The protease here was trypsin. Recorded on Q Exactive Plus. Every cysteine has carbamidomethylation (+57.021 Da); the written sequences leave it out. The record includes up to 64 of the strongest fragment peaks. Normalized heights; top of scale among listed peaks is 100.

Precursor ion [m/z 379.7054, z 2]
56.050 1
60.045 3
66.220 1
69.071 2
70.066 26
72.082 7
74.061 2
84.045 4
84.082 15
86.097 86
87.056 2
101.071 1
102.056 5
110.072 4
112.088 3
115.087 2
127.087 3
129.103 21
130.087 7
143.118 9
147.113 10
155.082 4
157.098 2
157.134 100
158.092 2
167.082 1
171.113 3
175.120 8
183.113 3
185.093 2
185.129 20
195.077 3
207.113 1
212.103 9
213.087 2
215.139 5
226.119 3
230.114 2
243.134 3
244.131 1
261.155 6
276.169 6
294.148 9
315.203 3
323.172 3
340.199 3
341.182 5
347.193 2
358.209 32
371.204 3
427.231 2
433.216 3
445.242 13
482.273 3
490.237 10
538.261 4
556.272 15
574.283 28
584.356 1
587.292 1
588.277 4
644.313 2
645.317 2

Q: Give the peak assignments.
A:
147.11: y1+ +K
261.16: y2+ +N
358.21: y3+ +P
445.24: y4+ +S
574.28: y5+ +E
185.13: b2+ +AI
129.10: y1-H2O+
130.09: y1-NH3+
244.13: y2-NH3+
340.20: y3-H2O+
341.18: y3-NH3+
427.23: y4-H2O+
556.27: y5-H2O+
157.13: a2+
157.10: int. SP-CO
167.08: int. SP-H2O
185.09: int. SP
212.10: int. PN
215.14: int. IE-CO
243.13: int. IE
60.05: immonium S
70.07: immonium P
84.05: immonium E-H2O
84.08: immonium K-NH3
86.10: immonium L/I
87.06: immonium N
102.06: immonium E

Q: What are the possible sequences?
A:
#1 AIESPNK (prob. 99%)